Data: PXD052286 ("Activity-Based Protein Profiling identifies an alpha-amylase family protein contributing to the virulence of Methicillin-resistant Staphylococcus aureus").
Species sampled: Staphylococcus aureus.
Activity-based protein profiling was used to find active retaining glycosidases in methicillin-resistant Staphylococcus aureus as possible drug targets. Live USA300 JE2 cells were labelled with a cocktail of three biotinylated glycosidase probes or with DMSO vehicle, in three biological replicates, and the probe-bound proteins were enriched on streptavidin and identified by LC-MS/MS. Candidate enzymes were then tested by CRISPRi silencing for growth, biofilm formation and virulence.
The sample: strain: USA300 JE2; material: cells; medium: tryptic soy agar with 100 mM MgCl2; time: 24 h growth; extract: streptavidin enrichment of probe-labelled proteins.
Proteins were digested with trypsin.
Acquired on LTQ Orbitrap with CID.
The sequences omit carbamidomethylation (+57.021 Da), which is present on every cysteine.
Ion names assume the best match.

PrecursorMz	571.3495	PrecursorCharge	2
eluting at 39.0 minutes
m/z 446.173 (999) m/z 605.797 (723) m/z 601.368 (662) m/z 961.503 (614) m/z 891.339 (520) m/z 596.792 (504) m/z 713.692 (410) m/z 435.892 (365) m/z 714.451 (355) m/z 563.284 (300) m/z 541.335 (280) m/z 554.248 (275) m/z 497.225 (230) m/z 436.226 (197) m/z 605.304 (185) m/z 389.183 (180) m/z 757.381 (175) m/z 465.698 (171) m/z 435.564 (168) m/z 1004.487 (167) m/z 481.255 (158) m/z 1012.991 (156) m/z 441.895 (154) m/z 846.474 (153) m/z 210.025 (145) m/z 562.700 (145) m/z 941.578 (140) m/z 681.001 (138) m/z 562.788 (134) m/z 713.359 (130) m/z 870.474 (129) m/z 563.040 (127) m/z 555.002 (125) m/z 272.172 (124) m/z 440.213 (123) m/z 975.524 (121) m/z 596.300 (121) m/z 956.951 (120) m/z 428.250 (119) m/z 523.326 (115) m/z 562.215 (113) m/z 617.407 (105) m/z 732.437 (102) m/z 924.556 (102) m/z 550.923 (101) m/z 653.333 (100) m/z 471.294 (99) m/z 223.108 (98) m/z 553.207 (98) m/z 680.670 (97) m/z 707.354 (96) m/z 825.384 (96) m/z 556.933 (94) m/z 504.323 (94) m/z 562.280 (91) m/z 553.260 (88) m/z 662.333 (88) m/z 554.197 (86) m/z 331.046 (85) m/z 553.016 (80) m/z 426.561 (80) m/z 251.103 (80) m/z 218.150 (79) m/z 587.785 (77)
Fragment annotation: [(218.150, "y2"), (428.250, "b4"), (471.294, "y9++"), (523.326, "b5-H2O"), (541.335, "b5"), (601.368, "y6"), (714.451, "y7"), (924.556, "b9"), (941.578, "y9")]
Matches: {"SLNLLGNVLAK": "90%"}
PTMs: none | Elemental formula: C51H92N14O15 | Theoretical neutral mass: 1140.6867 Da | Mass error: -1.9 ppm | From protein: D-alanine aminotransferase (dat, P63511) | Residues: 147-157 | Organism: Staphylococcus aureus | Neutral mass: 1140.684 Da | Order not fixed by the main ion series: S1-L2, N3-L4, G6-L9, A10-K11